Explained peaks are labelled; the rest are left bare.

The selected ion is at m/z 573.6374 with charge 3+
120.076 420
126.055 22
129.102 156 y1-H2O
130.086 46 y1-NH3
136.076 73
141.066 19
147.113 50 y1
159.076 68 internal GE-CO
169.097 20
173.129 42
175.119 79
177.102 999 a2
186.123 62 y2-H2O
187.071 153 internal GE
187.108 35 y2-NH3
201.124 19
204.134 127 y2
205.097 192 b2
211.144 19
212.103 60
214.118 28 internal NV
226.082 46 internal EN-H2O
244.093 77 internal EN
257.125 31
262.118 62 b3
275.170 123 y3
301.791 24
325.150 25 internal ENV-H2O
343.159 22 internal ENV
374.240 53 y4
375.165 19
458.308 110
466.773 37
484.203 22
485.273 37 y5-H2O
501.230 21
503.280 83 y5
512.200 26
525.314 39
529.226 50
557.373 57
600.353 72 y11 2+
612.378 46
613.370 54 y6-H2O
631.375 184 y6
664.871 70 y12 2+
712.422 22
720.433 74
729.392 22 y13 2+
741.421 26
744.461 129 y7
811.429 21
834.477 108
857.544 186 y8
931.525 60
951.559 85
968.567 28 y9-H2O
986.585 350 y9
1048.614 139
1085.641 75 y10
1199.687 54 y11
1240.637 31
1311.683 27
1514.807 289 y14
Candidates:
  GFGEENVELIKEVAGK [confident, 99%]
Elemental formula: C76H123N19O26
Calculated mass: 1717.8887 Da
Mass error: +1.0 ppm
Share of listed intensity explained: 68%
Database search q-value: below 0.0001
Protein: FAD-binding PCMH-type domain-containing protein (SMACR_08600, A0A8S8ZRG8)
Residues: 480-495
Organism: Sordaria macrospora
Precursor neutral mass: 1717.890 Da

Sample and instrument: Taxon: Sordaria macrospora. Experimental condition: strain: R19027 (wild type); genotype: wild type; genome: PRJNA391581; material: mycelium; time: 7 days; medium: BMM liquid medium; method: trypsin digestion, pH 8. Proteolysis: trypsin.